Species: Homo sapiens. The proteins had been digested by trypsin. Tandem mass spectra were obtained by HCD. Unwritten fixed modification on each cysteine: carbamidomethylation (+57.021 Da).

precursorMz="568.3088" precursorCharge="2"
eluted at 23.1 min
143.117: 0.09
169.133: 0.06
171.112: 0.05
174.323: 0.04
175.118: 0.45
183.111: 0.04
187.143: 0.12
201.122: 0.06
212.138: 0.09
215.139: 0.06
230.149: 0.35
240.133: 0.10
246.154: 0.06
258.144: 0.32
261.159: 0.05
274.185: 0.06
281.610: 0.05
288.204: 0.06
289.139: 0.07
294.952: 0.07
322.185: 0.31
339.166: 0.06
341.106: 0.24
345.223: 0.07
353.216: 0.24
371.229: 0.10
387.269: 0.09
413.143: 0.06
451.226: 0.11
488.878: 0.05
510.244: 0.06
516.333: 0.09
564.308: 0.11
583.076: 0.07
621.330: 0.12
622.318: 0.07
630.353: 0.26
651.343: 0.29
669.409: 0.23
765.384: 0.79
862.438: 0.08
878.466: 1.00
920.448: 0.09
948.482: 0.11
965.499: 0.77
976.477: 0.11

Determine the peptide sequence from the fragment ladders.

From precursor m/z 568.3088 and charge 2+, the neutral mass comes to 1134.603 Da.

y ions, from the C-terminus, starting at water plus a proton (19.018):
y1 175.118: +156.100 = R
y2 322.185: +147.067 = F
y3 451.226: +129.041 = E
y4 564.308: +113.082 = L/I
y5 651.343: +87.035 = S
y6 765.384: +114.041 = N
y7 878.466: +113.082 = L/I
y8 965.499: +87.033 = S
End of the y ladder to MH+: 170.11 = a gap consistent with A + V, or G + L/I

b series, N-terminal end first, starting from the mass of a proton (1.007):
b 171.112: +170.105 = a gap consistent with A + V, or G + L/I
b 258.144: +87.032 = S
b 371.229: +113.085 = L/I

Together the steps give [170.105 Da]SLNSLEFR, with each open stretch written as its mass. L stands for leucine or isoleucine, which have the same mass.

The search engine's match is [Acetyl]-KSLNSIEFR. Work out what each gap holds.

[Acetyl]-K weighs 170.106, for the gap of 170.105.
Whole peptide: calculated 1134.603 Da, measured 1134.603.

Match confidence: confident, 99%
Annotated peaks: {"y1 +R": 175.118, "y2 +F": 322.185, "y3 +E": 451.226, "y4 +I": 564.308, "y5 +S": 651.343, "y6 +N": 765.384, "y7 +L": 878.466, "y8 +S": 965.499, "b1 +[Acetyl]-K": 171.112, "b2 +S": 258.144, "b3 +L": 371.229, "b2-H2O": 240.133, "b3-H2O": 353.216, "a1": 143.117, "a2": 230.149, "internal-SL-H2O": 183.111, "internal-SL": 201.122}